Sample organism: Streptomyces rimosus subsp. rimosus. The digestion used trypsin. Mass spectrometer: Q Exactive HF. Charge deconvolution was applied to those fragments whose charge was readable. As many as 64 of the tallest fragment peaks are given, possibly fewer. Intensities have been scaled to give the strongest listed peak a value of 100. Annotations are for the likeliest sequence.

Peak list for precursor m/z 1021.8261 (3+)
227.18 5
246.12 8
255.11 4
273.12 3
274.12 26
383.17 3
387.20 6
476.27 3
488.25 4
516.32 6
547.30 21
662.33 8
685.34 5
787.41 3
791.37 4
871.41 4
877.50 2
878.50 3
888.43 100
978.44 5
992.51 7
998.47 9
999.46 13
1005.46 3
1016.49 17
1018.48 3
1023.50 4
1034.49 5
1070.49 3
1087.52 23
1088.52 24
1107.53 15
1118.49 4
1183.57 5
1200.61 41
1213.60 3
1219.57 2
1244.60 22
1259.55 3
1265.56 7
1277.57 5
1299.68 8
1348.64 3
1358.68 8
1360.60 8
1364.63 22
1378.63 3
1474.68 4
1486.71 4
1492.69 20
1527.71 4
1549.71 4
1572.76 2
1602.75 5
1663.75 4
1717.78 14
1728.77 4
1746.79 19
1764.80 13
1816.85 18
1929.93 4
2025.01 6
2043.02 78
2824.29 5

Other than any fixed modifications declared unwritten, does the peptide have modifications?
None.

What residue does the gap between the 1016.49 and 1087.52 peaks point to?
Subtraction gives 71.03, which matches the residue mass of alanine (A) (71.04).

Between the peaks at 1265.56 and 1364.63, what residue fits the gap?
The gap equals 99.07 and corresponds to valine (V), which has a residue mass of 99.07.

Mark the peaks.
476.27 y4; 547.30 y5; 662.33 y6; 791.37 y7; 888.43 y8; 1016.49 y9; 1087.52 y10; 1200.61 y11; 1299.68 y12; 274.12 b2; 387.20 b3; 488.25 b4; 1118.49 b9; 1265.56 b10; 1364.63 b11; 1492.69 b12; 1549.71 b13; 1663.75 b14; 1764.80 b15; 1088.52 b19++; 998.47 y9-H2O; 999.46 y9-NH3; 1070.49 y10-NH3; 1183.57 y11-NH3; 685.34 b6-H2O; 1474.68 b12-H2O; 1746.79 b15-H2O; 246.12 a2; 255.11 internal GNT-H2O; 273.12 internal GNT

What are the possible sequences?
SWITSQYDHFVQGNTVLAQPEDAGMIR (99%)

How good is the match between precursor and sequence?
A theoretical m/z of 1021.8258 puts the error at +0.3 ppm.

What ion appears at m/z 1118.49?
That peak, m/z 1118.49, is b9: the first 9 residues (SWITSQYDH), charge 1+.